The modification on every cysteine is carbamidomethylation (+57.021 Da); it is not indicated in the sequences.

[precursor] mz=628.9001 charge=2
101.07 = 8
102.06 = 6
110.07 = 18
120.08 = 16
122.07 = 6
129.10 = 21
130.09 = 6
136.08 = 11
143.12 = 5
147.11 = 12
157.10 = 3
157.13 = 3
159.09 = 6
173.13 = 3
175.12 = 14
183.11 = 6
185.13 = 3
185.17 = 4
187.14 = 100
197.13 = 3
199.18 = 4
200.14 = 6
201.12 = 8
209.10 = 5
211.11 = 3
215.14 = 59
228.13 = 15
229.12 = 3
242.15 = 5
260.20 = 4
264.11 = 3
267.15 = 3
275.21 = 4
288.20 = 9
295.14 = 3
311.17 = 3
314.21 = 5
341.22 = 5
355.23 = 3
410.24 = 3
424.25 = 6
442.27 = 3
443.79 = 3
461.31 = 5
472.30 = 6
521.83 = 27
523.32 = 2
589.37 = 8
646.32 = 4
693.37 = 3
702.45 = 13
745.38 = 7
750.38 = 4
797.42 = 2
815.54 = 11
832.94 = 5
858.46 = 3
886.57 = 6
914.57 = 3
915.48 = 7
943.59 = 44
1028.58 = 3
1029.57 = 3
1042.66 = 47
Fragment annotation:
  187.14 a2
  215.14 b2
  1042.66 y10
  943.59 y9
  521.83 y10++
  129.10 y1-H2O
  228.13 int. VGA
  702.45 y6
  147.11 y1
  815.54 y7
  101.07 immonium Q
  589.37 y5
  130.09 y1-NH3
  886.57 y8
  424.25 b5-H2O
  472.30 y9++
  461.31 y4
  242.15 int. IQ
  314.21 b3
  341.22 int. IVGA
  275.21 y2
  157.13 int. AL-CO
  157.10 int. VG
  197.13 b2-H2O
  355.23 int. LIQ
  443.79 y8++
  185.13 int. AL
  442.27 b5
Peptide: TIVGALIQSVKK
Certainty: 99%
Modified residues: none
Chemical formula: C57H105N15O16
Intensity explained: 69%
Neutral mass: 1255.786 Da
Order not fixed by the main ion series: T1-I2, S9-V10

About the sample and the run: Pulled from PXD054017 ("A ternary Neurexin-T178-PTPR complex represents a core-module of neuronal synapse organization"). The study's record names Mus musculus and Rattus norvegicus. Recorded for this sample: material: brain membrane fraction; treatment: none (input membranes); method: Q Exactive HF-X, HCD top25. The proteins were cleaved with trypsin. Which fragmentation method? HCD.